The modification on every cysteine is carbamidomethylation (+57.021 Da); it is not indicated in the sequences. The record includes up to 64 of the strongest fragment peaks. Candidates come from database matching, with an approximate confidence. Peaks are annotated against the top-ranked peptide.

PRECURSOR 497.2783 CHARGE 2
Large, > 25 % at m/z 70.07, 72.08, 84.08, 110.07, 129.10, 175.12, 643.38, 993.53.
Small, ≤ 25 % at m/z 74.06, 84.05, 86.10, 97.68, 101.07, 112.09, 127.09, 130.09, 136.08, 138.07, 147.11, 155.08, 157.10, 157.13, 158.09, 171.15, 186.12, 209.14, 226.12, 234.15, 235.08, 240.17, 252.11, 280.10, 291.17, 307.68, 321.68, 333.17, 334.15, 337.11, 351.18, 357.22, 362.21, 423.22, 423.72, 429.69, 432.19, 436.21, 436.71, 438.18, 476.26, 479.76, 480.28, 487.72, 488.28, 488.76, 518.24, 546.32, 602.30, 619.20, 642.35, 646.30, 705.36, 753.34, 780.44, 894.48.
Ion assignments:
* 147.11 = y1 +K
* 234.15 = y2 +S
* 291.17 = y3 +G
* 362.21 = y4 +A
* 546.32 = y6 +AL
* 643.38 = y7 +P
* 780.44 = y8 +H
* 894.48 = y9 +N
* 351.18 = b3 +VNH
* 129.10 = y1-H2O
* 130.09 = y1-NH3
* 333.17 = b3-H2O
* 334.15 = b3-NH3
* 186.12 = a2
* 488.28 = prec-H2O²⁺
* 488.76 = prec-NH3²⁺
* 252.11 = internal-NH
* 70.07 = P immonium
* 72.08 = V immonium
* 84.08 = K-NH3 immonium
* 86.10 = L/I immonium
* 110.07 = H immonium
Ranking:
1. VNHPALAGSK 99%
Modified residues: none; Elemental formula: C43H72N14O13; Calculated mass: 992.5403 Da; Precursor error: +1.7 ppm; Intensity explained: 53%; Backbone bonds with an ion: 8 of 9; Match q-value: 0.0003; Precursor neutral mass: 992.542 Da

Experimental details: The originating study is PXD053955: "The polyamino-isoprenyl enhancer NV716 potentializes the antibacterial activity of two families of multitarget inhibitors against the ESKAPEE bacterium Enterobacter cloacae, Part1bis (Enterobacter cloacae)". Species sampled: Enterobacter cloacae. Proteolysis was carried out with trypsin. Run on Q Exactive Plus. Peaks come from MaxQuant's processed lists, in which most multiply charged fragments are given as 1+.